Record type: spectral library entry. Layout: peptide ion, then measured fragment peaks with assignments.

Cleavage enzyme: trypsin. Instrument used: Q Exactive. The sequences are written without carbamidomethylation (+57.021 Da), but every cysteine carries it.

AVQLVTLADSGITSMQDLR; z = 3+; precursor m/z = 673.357
159.09 | 5.4
171.11 | 21.5 = b2+
171.15 | 6.9
173.13 | 6.8
175.12 | 26.4 = y1+
183.11 | 6.2
183.15 | 10.5
185.16 | 7.4
187.14 | 21.2
195.09 | 6.5
197.13 | 5.8
199.18 | 7.3
201.12 | 10.9
211.14 | 6.5
214.15 | 6.3
215.14 | 18.3
217.08 | 21.4
228.13 | 5.4
231.11 | 21.3
242.15 | 9.8
245.07 | 54.4
249.12 | 81.0
253.24 | 6.2
258.11 | 6.0
259.11 | 9.1
260.19 | 7.9
261.15 | 10.2
277.12 | 100.0
288.20 | 62.4 = y2+
296.20 | 5.6
299.17 | 34.8 = b3+
344.19 | 5.0
346.33 | 5.2
362.20 | 26.1
371.19 | 5.9
390.20 | 20.5
403.23 | 7.6 = y3+
412.25 | 21.7 = b4+
467.22 | 8.0
470.30 | 6.3
475.28 | 8.3
484.27 | 9.4
511.32 | 10.1 = b5+
531.29 | 25.9 = y4+
578.30 | 15.8
588.37 | 7.2
619.25 | 6.3
662.32 | 27.8 = y5+
681.32 | 11.2
717.40 | 18.7
718.33 | 6.6
728.47 | 6.8
729.46 | 8.2
744.35 | 6.5
749.35 | 36.4 = y6+
810.35 | 19.7
845.46 | 37.8
850.40 | 80.2 = y7+
909.43 | 7.6
938.60 | 51.5
958.55 | 46.5
1003.54 | 26.8
1004.56 | 9.3
1071.64 | 17.3
Probability: 99%